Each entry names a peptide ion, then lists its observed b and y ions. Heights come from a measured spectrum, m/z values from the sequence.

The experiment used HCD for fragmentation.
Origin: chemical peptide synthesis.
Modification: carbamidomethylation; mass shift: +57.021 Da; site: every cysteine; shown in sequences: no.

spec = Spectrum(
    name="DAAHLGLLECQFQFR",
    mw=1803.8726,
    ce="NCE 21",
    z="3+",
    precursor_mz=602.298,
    mz=[175.119, 322.187, 396.224, 443.205, 450.246, 460.745, 507.727, 540.761, 597.314, 604.790, 678.357, 725.373, 742.354, 791.441, 885.404, 920.484, 1014.446],
    h=[27, 38, 28, 48, 49, 38, 22, 24, 100, 25, 77, 61, 14, 74, 59, 88, 21],
    label=["y1", "y2", "b8^2+", "y6^2+", "y3", "b9^2+", "y7^2+", "b10^2+", "y4", "b11^2+", "b7", "y5", "b13^2+", "b8", "y6", "b9", "y7"]
)

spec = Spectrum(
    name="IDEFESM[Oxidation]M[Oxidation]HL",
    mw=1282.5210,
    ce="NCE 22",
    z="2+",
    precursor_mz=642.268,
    mz=[229.118, 269.161, 358.161, 390.157, 416.196, 463.691, 505.229, 528.212, 563.232, 576.720, 585.726, 634.272, 650.264, 721.304, 779.306, 868.339, 926.375, 1055.417, 1152.434, 1170.444],
    h=[84, 5, 72, 2, 11, 13, 28, 43, 21, 13, 24, 26, 100, 4, 88, 2, 79, 55, 5, 52],
    label=["b2", "y2", "b3", "y6^2+", "y3", "y7^2+", "b4", "y8^2+", "y4", "b9^2+", "y9^2+", "b5", "y5", "b6", "y6", "b7", "y7", "y8", "b9", "y9"]
)

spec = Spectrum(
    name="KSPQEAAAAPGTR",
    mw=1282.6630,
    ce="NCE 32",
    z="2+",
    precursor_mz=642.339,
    mz=[175.119, 216.134, 276.167, 313.187, 333.188, 430.241, 441.246, 486.249, 501.278, 534.775, 555.283, 570.288, 572.315, 578.291, 641.325, 643.352, 712.362, 714.389, 783.400, 843.432, 854.437, 971.490, 1008.511, 1068.543, 1109.559, 1155.575],
    h=[3, 7, 1, 1, 1, 23, 1, 3, 16, 100, 1, 2, 21, 11, 2, 29, 1, 33, 2, 39, 4, 10, 1, 26, 1, 13],
    label=["y1", "b2", "y2", "b3", "y3", "y4", "b4", "y10^2+", "y5", "y11^2+", "b12^2+", "b5", "y6", "y12^2+", "b6", "y7", "b7", "y8", "b8", "y9", "b9", "y10", "b11", "y11", "b12", "y12"]
)

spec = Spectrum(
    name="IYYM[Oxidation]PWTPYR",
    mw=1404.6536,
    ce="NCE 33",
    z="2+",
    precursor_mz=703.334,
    mz=[175.119, 277.155, 338.182, 410.211, 435.235, 440.218, 483.729, 536.283, 565.260, 587.253, 646.792, 722.362, 819.415, 966.450, 1129.514, 1292.577],
    h=[4, 30, 1, 5, 13, 17, 4, 9, 1, 3, 1, 6, 100, 10, 14, 2],
    label=["y1", "b2", "y2", "y6^2+", "y3", "b3", "y7^2+", "y4", "y8^2+", "b4", "y9^2+", "y5", "y6", "y7", "y8", "y9"]
)

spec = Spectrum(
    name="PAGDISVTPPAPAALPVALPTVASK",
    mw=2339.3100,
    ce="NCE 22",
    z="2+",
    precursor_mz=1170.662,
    mz=[147.113, 226.119, 234.145, 305.182, 341.146, 404.250, 454.230, 541.262, 602.351, 640.330, 715.435, 741.378, 786.472, 800.477, 838.430, 851.001, 900.535, 944.051, 982.593, 1000.593, 1006.520, 1095.677, 1166.714, 1174.610, 1245.647, 1334.804, 1358.731, 1405.841, 1502.894, 1554.853, 1599.947, 1625.890, 1700.995, 1738.974, 1800.063, 1887.095],
    h=[1, 1, 1, 6, 5, 1, 16, 8, 22, 17, 4, 100, 3, 39, 3, 7, 1, 3, 13, 1, 7, 2, 1, 1, 1, 8, 5, 1, 4, 1, 59, 1, 14, 3, 1, 2],
    label=["y1", "b3", "y2", "y3", "b4", "y4", "b5", "b6", "y6", "b7", "y7", "b8", "y8", "y17^2+", "b9", "y18^2+", "y19^2+", "y20^2+", "y10", "y21^2+", "b11", "y11", "y12", "b13", "b14", "y14", "b15", "y15", "y16", "b17", "y17", "b18", "y18", "b19", "y19", "y20"]
)

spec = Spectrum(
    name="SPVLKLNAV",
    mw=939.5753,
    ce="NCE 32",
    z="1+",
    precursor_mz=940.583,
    mz=[185.092, 284.160, 303.166, 397.245, 416.250, 525.340, 544.345, 638.424, 657.429, 752.466, 823.504],
    h=[14, 100, 2, 67, 5, 35, 35, 78, 18, 28, 29],
    label=["b2", "b3", "y3", "b4", "y4", "b5", "y5", "b6", "y6", "b7", "b8"]
)

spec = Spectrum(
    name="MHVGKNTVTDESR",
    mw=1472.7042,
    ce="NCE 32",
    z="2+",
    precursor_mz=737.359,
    mz=[175.119, 262.151, 269.107, 368.175, 391.194, 425.197, 506.221, 553.292, 553.775, 603.310, 607.268, 667.334, 671.839, 706.337, 768.382, 807.384, 867.451, 921.427, 1049.522, 1083.525, 1106.544, 1205.612, 1212.568, 1342.671],
    h=[5, 16, 100, 48, 16, 5, 2, 3, 2, 15, 8, 1, 33, 6, 2, 10, 2, 27, 9, 3, 66, 60, 3, 1],
    label=["y1", "y2", "b2", "b3", "y3", "b4", "y4", "b5", "y10^2+", "y11^2+", "y5", "b6", "y12^2+", "y6", "b7", "y7", "b8", "y8", "y9", "b10", "y10", "y11", "b11", "y12"]
)

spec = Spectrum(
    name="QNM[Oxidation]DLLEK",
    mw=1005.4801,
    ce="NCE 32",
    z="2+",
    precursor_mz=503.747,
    mz=[147.113, 243.109, 276.155, 382.697, 389.239, 390.144, 439.718, 502.324, 505.171, 617.350, 618.255, 731.339, 764.386, 878.429],
    h=[100, 6, 78, 6, 72, 2, 5, 39, 3, 42, 5, 2, 21, 15],
    label=["y1", "b2", "y2", "y6^2+", "y3", "b3", "y7^2+", "y4", "b4", "y5", "b5", "b6", "y6", "y7"]
)

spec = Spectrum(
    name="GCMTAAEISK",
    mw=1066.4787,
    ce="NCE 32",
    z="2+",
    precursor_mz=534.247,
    mz=[147.113, 218.059, 234.145, 347.229, 349.100, 360.200, 476.271, 547.309, 618.346, 719.393, 850.434],
    h=[24, 100, 22, 18, 6, 5, 5, 24, 39, 73, 91],
    label=["y1", "b2", "y2", "y3", "b3", "y7^2+", "y4", "y5", "y6", "y7", "y8"]
)

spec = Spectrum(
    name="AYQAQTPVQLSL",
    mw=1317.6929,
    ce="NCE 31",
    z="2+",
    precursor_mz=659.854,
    mz=[132.102, 219.134, 235.108, 332.218, 363.166, 434.203, 460.277, 562.262, 656.398, 663.310, 757.445, 760.362, 859.431, 987.489, 1100.573],
    h=[27, 100, 27, 12, 63, 29, 12, 18, 38, 53, 20, 5, 17, 21, 6],
    label=["y1", "y2", "b2", "y3", "b3", "b4", "y4", "b5", "y6", "b6", "y7", "b7", "b8", "b9", "b10"]
)